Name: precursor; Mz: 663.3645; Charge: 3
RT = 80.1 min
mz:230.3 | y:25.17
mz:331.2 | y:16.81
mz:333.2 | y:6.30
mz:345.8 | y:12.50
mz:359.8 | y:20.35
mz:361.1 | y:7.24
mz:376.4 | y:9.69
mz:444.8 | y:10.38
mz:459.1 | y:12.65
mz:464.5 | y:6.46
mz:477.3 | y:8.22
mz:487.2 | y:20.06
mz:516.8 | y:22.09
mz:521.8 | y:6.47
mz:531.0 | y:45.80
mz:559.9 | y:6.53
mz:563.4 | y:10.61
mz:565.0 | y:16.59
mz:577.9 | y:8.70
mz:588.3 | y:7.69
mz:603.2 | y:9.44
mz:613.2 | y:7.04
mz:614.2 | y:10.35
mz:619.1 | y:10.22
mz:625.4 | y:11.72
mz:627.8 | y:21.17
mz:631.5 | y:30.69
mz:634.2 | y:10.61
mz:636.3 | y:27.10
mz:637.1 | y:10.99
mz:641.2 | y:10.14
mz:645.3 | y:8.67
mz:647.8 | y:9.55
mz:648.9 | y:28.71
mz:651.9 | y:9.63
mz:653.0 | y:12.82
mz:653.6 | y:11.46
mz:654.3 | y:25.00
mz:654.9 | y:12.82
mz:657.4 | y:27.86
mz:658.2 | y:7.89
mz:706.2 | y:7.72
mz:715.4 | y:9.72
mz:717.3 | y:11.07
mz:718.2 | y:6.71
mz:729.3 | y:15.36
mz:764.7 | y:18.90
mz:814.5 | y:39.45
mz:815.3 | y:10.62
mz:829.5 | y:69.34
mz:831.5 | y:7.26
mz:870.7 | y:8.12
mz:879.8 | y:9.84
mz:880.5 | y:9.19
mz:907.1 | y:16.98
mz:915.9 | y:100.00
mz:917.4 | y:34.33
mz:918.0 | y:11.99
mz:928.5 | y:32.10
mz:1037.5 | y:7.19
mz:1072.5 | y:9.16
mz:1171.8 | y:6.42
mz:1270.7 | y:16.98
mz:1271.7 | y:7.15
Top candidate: (+229.16)-MK(+229.16)PTGSPNWAEVGR (prob. 0.99)
PTMs: a TMT 6/10/11-plex tag on the N-terminus and a TMT 6/10/11-plex tag on K2
Theoretical neutral mass: 1987.0715 Da
Precursor error: +0.1 ppm
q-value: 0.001
Species: Paratrimastix pyriformis
Measured neutral mass: 1987.072 Da
Annotation: 331.2 y3 +VGR; 717.3 y6 +WAE; 831.5 y7 +N; 928.5 y8 +P; 1072.5 y10 +GS; 1270.7 y12 +PT; 814.5 y13^2 +K(+229.16); 361.1 b1 +(+229.16)-M; 459.1 b4^2 +K(+229.16)PT; 729.3 b9^2; 829.5 b11^2 +AE; 333.2 a1; 531.0 b6^2 or y5; 718.2 y6 M+1

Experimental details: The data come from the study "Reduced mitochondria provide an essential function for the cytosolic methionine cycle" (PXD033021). Species: Paratrimastix pyriformis. Recorded for this sample: material: cells; tmt channels: differential centrifugation subcellular fractions (LOPIT). Digestion of the proteins employed trypsin. The peptide ions were fragmented by CID; the mass spectrometer was Orbitrap Fusion. The fragment scans are low resolution (about ±0.5 m/z).